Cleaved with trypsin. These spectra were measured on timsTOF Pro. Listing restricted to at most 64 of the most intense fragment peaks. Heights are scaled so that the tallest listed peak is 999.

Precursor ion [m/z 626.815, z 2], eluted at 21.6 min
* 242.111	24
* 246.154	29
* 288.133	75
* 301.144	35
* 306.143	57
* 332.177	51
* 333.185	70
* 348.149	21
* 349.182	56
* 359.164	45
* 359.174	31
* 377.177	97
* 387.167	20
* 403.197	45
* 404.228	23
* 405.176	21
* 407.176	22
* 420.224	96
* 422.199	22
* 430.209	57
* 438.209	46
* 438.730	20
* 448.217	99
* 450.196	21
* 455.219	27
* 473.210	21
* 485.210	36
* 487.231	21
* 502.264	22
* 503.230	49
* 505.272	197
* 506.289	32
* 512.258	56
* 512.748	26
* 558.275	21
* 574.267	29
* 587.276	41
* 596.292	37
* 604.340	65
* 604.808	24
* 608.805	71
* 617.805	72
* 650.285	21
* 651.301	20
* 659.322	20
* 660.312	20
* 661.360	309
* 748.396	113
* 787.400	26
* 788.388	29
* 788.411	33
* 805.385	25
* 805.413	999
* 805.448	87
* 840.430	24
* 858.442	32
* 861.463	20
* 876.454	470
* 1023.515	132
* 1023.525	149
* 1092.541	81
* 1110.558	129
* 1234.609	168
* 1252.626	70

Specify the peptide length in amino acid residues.
Residue count: 14.

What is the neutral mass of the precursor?
It is 1251.615 Da, since (m/z − 1.00728) × 2 gives that value.

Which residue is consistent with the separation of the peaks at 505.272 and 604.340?
The peaks are 99.068 apart, matching valine (V) with residue mass 99.068.

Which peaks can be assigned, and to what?
246.154 (y(2)) | 333.185 (y(3)) | 404.228 (y(4)) | 505.272 (y(5)) | 604.340 (y(6)) | 661.360 (y(7)) | 748.396 (y(8)) | 805.413 (y(9)) | 876.454 (y(10)) | 438.730 (y(10)(2+)) | 1023.525 (y(11)) | 512.258 (y(11)(2+)) | 1110.558 (y(12)) | 377.177 (b(4)) | 448.217 (b(5)) | 787.400 (y(9)-H2O) | 788.388 (y(9)-NH3) | 858.442 (y(10)-H2O) | 1092.541 (y(12)-H2O) | 359.174 (b(4)-H2O) | 430.209 (b(5)-H2O) | 487.231 (b(6)-H2O) | 574.267 (b(7)-H2O) | 420.224 (a(5)) | 617.805 (precursor-H2O(2+)) | 1252.626 (precursor) | 288.133 (internal ASF-H2O) | 306.143 (internal ASF)

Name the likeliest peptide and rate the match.
AASFAGSGVTASAR (confidence 0.99)

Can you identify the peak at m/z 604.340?
m/z 604.340 is due to y(6), that is, the last 6 residues (VTASAR), charge 1+.